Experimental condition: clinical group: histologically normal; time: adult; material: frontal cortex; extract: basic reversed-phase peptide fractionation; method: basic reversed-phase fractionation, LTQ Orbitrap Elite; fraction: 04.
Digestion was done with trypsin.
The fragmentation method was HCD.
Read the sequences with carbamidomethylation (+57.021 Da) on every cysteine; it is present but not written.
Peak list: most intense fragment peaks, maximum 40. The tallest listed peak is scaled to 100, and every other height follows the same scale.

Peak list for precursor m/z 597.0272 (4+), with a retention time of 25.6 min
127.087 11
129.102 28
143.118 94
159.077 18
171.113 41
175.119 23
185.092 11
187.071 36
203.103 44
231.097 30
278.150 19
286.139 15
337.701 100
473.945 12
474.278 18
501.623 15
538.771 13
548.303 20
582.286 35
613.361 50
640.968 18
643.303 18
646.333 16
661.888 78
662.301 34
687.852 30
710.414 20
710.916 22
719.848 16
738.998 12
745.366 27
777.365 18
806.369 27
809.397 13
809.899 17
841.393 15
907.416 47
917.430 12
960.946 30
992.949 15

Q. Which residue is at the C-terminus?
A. Arginine, symbol R.

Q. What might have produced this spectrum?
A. AVTESSEQDM(+15.99)KSGTEDLRTER
Match probability: 99%
Lower-ranked matches: nothing close

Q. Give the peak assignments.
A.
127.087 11 ?
129.102 28 ?
143.118 94 a2
159.077 18 ?
171.113 41 b2
175.119 23 y1
185.092 11 ?
187.071 36 ?
203.103 44 ?
231.097 30 ?
278.150 19 ?
286.139 15 ?
337.701 100 y5++
473.945 12 ?
474.278 18 ?
501.623 15 ?
538.771 13 y9++
548.303 20 ?
582.286 35 y10++
613.361 50 ?
640.968 18 ?
643.303 18 ?
646.333 16 y11++
661.888 78 ?
662.301 34 y17+++
687.852 30 y12-CH4SO++
710.414 20 ?
710.916 22 ?
719.848 16 y12++
738.998 12 y19+++
745.366 27 y13-CH4SO++
777.365 18 y13++
806.369 27 ?
809.397 13 y14-CH4SO++
809.899 17 y14-CH4SO++ isotope
841.393 15 y14++
907.416 47 ?
917.430 12 ?
960.946 30 y17-CH4SO++
992.949 15 y17++